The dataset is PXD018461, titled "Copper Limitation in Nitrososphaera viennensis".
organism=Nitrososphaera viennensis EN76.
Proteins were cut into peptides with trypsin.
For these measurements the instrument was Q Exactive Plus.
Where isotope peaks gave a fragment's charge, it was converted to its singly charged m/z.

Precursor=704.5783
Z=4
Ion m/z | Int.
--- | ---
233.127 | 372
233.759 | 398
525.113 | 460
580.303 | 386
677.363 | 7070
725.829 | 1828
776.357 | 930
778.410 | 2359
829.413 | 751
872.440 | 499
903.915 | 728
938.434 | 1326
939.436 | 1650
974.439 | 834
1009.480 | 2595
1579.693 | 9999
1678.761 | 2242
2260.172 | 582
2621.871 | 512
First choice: C(+57.02)RPPNNRVPEDDEVQAC(+57.02)TPYLER (confidence 0.90)
Modified residues: carbamidomethylation on C1 and carbamidomethylation on C17
Calculated mass: 2814.2814 Da
Mass error: +1.0 ppm
Share of listed intensity explained: 84%
Bonds covered: 7 of 22
Species: Nitrososphaera viennensis
Order taken from the database: C1-D12, P19-R23
Identified fragments: 677.363 = y5, 778.410 = y6, 938.434 = y7, 1009.480 = y8, 725.829 = b12^2+, 1579.693 = b13, 1678.761 = b14, 903.915 = b15^2+, 939.436 = b16^2+